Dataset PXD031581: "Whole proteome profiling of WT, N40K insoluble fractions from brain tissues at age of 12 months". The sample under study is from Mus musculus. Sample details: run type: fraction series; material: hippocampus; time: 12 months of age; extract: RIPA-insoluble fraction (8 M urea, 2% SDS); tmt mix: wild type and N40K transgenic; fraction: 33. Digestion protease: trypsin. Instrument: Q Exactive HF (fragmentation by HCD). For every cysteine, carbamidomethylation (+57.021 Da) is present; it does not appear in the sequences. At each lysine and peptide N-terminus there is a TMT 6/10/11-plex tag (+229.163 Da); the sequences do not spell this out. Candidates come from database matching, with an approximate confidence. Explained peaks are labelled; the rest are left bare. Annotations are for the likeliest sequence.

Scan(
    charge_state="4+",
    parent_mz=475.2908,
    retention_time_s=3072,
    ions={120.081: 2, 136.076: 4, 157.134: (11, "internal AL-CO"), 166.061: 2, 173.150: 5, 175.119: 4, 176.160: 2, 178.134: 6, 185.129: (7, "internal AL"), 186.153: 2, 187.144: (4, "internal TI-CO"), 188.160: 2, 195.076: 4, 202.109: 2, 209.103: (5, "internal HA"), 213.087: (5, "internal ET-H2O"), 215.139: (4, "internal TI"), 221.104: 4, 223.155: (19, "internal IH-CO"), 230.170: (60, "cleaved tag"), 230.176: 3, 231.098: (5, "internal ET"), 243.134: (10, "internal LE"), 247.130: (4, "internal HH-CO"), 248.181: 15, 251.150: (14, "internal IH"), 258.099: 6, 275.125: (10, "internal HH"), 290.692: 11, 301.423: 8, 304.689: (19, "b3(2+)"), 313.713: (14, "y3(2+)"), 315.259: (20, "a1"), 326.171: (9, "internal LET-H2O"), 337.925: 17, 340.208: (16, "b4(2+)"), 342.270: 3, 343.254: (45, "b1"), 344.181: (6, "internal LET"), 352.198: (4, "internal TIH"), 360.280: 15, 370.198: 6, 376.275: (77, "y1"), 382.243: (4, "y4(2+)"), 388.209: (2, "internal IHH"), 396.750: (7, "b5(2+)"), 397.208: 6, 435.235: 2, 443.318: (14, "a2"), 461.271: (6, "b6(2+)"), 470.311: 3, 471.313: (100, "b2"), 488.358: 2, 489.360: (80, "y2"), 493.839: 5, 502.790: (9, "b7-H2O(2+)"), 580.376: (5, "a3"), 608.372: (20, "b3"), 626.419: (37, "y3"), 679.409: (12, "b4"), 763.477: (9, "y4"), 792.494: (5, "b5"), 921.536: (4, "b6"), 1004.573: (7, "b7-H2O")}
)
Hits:
- IQHALETIHHLK - 99%
Formula: C81[13C]8H146N22[15N]2O21; Calculated mass: 1897.1303 Da; Precursor mass error: +2.0 ppm